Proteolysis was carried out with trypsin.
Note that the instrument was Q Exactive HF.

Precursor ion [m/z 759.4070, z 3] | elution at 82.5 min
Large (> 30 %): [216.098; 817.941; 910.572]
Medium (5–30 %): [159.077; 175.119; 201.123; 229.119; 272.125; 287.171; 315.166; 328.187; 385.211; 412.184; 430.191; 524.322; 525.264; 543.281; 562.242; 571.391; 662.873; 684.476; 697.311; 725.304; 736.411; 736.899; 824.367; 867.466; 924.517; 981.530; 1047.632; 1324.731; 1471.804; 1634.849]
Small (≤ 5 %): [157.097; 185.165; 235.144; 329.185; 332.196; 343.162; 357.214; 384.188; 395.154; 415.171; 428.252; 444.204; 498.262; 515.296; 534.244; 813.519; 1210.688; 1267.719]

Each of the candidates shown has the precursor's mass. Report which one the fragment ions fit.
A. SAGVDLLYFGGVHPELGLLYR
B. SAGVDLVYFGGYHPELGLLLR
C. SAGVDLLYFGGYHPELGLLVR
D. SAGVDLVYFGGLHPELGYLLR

B: SAGVDLVYFGGYHPELGLLLR.

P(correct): 99%
Assigned peaks:
m/z 157.097: int. GV
m/z 159.077: b(2)
m/z 175.119: y(1)
m/z 201.123: int. DL-CO
m/z 216.098: b(3)
m/z 229.119: int. DL
m/z 272.125: int. GVD
m/z 287.171: a(4)
m/z 315.166: b(4)
m/z 328.187: int. VDL
m/z 343.162: int. AGVD
m/z 385.211: int. GVDL
m/z 412.184: b(5)-H2O
m/z 415.171: int. GGYH
m/z 430.191: b(5)
m/z 524.322: y(9)^2+
m/z 525.264: b(6)-H2O
m/z 543.281: b(6)
m/z 571.391: y(5)
m/z 662.873: y(12)^2+
m/z 684.476: y(6)
m/z 736.411: y(13)^2+
m/z 813.519: y(7)
m/z 817.941: y(14)^2+
m/z 867.466: y(15)^2+
m/z 910.572: y(8)
m/z 981.530: y(17)^2+
m/z 1047.632: y(9)
m/z 1210.688: y(10)
m/z 1267.719: y(11)
m/z 1324.731: y(12)
m/z 1471.804: y(13)
m/z 1634.849: y(14)